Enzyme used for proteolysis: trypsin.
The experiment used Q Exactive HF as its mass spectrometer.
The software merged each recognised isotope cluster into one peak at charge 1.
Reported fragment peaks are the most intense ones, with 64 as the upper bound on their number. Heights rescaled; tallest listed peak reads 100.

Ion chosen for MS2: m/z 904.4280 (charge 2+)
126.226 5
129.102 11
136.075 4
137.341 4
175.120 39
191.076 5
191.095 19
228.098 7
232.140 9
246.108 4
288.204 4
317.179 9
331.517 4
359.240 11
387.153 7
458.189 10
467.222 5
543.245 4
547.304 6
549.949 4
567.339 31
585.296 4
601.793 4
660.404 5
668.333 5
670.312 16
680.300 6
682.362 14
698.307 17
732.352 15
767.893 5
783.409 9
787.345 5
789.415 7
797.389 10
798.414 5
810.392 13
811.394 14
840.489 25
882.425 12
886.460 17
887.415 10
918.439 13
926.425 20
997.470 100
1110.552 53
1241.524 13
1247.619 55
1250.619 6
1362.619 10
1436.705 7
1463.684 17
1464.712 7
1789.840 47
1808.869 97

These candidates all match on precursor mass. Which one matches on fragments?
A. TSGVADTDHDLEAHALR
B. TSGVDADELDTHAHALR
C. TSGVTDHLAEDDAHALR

TSGVTDHLAEDDAHALR, choice C.

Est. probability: 99%
Peak identities:
997.470 → y9
1247.619 → y11
1110.552 → y10
175.120 → y1
567.339 → y5
926.425 → y8
698.307 → b7
1463.684 → y13
670.312 → a7
732.352 → y13++
682.362 → y6
811.394 → b8
1241.524 → b12
810.392 → y15++
882.425 → b9
359.240 → y3
797.389 → y7
1362.619 → y12
228.098 → b3-H2O
680.300 → b7-H2O
467.222 → internal TDHL
246.108 → b3
288.204 → y2
543.245 → b6-H2O